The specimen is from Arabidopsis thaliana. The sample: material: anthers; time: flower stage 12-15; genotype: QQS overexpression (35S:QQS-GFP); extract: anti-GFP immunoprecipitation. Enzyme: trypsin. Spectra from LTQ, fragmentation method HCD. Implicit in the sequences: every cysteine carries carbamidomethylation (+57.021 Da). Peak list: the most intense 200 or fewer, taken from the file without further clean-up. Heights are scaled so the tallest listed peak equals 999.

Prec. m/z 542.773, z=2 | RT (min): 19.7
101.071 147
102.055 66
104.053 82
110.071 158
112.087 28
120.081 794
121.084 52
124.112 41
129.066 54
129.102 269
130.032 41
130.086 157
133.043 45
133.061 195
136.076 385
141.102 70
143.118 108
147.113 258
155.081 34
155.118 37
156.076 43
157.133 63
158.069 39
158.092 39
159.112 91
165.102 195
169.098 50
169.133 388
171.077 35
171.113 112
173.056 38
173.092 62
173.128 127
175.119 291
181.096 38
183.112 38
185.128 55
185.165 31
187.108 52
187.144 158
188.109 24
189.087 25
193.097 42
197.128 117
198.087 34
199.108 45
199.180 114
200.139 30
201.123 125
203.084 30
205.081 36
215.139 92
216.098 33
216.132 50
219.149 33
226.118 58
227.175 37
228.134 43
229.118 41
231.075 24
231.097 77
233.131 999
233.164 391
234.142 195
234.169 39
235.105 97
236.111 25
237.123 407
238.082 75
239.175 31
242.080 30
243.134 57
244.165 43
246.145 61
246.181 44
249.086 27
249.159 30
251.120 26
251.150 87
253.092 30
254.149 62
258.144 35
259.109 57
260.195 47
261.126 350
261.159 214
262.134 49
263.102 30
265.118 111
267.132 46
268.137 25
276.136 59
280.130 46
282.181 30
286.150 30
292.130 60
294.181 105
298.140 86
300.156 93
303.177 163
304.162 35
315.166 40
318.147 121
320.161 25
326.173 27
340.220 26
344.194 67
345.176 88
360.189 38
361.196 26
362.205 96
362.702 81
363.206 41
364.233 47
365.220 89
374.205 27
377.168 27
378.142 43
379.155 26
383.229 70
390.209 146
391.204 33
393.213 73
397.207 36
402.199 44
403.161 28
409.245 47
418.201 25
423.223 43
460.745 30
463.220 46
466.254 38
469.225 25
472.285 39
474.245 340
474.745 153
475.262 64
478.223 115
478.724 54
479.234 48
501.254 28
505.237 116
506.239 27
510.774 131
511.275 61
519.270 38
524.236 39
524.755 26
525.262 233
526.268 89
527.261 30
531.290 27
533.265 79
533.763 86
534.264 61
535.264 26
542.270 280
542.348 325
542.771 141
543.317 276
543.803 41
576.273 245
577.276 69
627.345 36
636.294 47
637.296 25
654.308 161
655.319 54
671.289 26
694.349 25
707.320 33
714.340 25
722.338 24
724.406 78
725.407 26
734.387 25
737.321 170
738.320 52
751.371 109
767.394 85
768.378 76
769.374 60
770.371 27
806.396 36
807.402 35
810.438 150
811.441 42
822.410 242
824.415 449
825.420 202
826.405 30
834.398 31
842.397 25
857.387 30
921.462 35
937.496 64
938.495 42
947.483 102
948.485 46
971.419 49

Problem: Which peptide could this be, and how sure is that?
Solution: M(ox)LGLEYQSK - confident, 99%

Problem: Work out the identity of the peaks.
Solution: 147.11 y1, 234.14 y2, 362.21 y3, 525.26 y4, 654.31 y5, 767.39 y6, 824.42 y7, 937.50 y8, 261.13 b2, 318.15 b3, 129.10 y1-H2O, 130.09 y1-NH3, 216.13 y2-H2O, 344.19 y3-H2O, 345.18 y3-NH3, 636.29 y5-H2O, 806.40 y7-H2O, 460.75 y8-NH3^2, 197.13 b2-CH4SO, 254.15 b3-CH4SO, 233.13 a2, 510.77 prec-CH4SO^2, 533.76 prec-H2O^2, 542.77 prec^2, 300.16 internal GLE, 463.22 internal GLEY, 101.07 imm Q, 102.06 imm E, 104.05 imm M, 136.08 imm Y, 363.21 y3 M+1, 511.28 prec-CH4SO^2 M+1, 526.27 y4 M+1, 534.26 prec-H2O^2 M+1, 637.30 y5-H2O M+1, 807.40 y7-H2O M+1, 825.42 y7 M+1, 938.50 y8 M+1

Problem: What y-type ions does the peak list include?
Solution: y1, y2, y3, y4, y5, y6, y7 and y8.